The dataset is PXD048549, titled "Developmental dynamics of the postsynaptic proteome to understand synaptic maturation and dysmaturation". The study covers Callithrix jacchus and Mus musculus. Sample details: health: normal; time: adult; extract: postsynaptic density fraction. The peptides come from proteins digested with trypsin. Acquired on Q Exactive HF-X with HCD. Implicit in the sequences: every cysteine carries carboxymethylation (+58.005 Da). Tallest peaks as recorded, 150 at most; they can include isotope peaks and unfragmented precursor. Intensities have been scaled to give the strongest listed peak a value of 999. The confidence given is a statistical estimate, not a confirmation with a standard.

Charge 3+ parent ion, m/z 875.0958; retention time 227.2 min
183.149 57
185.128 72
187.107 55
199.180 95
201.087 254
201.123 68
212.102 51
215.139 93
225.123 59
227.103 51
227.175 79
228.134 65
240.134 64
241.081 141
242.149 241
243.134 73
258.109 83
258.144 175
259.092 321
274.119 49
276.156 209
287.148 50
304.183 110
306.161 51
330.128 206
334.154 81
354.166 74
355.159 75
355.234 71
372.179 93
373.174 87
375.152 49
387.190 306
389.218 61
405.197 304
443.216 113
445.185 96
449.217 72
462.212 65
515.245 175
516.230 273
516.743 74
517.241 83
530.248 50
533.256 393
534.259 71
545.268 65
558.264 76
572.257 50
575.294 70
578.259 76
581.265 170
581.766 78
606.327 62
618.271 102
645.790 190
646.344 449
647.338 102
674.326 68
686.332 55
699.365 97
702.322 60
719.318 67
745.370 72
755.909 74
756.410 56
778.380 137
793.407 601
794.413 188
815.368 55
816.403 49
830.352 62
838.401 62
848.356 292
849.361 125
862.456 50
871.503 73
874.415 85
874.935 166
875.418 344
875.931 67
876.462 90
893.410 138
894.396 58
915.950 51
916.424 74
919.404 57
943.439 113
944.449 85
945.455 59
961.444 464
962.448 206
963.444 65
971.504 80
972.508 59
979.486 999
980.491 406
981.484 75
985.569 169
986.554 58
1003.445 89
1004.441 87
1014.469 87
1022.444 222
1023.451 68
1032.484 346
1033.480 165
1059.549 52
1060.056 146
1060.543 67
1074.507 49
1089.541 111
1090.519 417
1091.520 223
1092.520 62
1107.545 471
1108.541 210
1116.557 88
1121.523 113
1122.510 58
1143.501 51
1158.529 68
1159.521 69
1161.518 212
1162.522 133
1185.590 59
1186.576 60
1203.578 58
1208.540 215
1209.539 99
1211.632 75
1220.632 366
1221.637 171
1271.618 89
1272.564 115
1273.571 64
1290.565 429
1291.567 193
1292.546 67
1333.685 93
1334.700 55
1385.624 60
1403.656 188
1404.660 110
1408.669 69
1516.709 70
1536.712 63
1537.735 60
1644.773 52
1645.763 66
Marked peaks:
276.156	y2 +EK
405.197	y3 +E
533.256	y4 +Q
646.344	y5 +L
793.407	y6 +F
979.486	y7 +W
1107.545	y8 +Q
1220.632	y9 +L
375.152	b4
618.271	b6 +KD
719.318	b7 +T
848.356	b8 +E
961.444	b9 +L
1032.484	b10 +A
516.743	b10 2+
1161.518	b11 +E
581.265	b11 2+
1290.565	b12 +E
645.790	b12 2+
1403.656	b13 +L
702.322	b13 2+
1644.773	b15 +LQ
915.950	b16 2+ +W
258.144	y2-H2O
387.190	y3-H2O
515.245	y4-H2O
516.230	y4-NH3
1089.541	y8-H2O
1090.519	y8-NH3
545.268	y8-H2O 2+
1116.557	y18-NH3 2+
830.352	b8-H2O
943.439	b9-H2O
1014.469	b10-H2O
1143.501	b11-H2O
572.257	b11-H2O 2+
1272.564	b12-H2O
1385.624	b13-H2O
185.128	LA internal
199.180	LL-CO internal
201.087	AE internal
215.139	EL-CO internal
225.123	EL-H2O internal
227.175	LL internal
241.081	EE-H2O internal
242.149	LQ internal
243.134	EL internal
258.109	QE internal
259.092	EE internal
306.161	WF-CO internal
330.128	AEE internal
334.154	WF internal
355.234	LLQ internal
389.218	FLQ internal
443.216	ELAE internal
462.212	QWF internal
575.294	LQWF internal
517.241	b10 2+ M+1
534.259	y4 M+1
581.766	b11 2+ M+1
794.413	y6 M+1
849.361	b8 M+1
944.449	b9-H2O M+1
945.455	b9-H2O M+2
962.448	b9 M+1
963.444	b9 M+2
980.491	y7 M+1
1033.480	b10 M+1
1091.520	y8-NH3 M+1
1092.520	y8-NH3 M+2
1108.541	y8 M+1
1162.522	b11 M+1
1221.637	y9 M+1
1273.571	b12-H2O M+1
1291.567	b12 M+1
1404.660	b13 M+1
1645.763	b15 M+1
Call: ASESKDTELAEELLQWFLQEEK (very strong)
PTMs: none | Elemental formula: C116H179N27O42 | Error: -1.7 ppm | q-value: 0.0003 | Stretches of unproven order: A1-S4, K5-D6, E21-K22